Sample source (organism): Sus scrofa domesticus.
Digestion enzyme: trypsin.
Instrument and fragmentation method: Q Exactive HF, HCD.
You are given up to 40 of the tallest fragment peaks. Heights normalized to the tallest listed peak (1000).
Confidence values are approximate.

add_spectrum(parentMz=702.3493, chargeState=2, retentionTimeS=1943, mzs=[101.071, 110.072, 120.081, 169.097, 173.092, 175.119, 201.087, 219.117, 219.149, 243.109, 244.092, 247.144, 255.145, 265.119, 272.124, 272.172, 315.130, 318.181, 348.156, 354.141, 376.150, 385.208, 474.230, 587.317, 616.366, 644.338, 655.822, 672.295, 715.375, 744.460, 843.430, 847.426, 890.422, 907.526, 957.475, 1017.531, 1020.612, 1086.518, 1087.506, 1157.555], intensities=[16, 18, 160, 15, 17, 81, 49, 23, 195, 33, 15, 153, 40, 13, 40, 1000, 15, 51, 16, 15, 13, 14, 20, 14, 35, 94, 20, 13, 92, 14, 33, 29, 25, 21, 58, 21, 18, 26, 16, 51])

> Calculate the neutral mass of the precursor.
Subtract 1.00728 from the m/z and multiply the result by 2: 1402.684 Da.

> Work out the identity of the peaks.
175.119 = y1 +R; 272.172 = y2 +P; 474.230 = y4 +SD; 587.317 = y5 +L; 644.338 = y6 +G; 715.375 = y7 +A; 843.430 = y8 +Q; 957.475 = y9 +N; 1086.518 = y10 +E; 1157.555 = y11 +A; 247.144 = b2 +VF; 318.181 = b3 +A; 255.145 = y2-NH3; 672.295 = b6-NH3; 219.149 = a2; 243.109 = internal-NQ; 244.092 = internal-EN; 315.130 = internal-AEN; 348.156 = internal-FAE; 101.071 = imm. Q; 120.081 = imm. F

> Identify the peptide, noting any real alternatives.
* VFAENQAGLSDPR	almost certain
Another precursor seems to contribute: EAAILYKPAISTK, charge 2, m/z 702.91; its peaks: 201.087 = b2; 272.124 = b3; 385.208 = b4; 616.366 = y6; 744.460 = y7; 907.526 = y8; 1020.612 = y9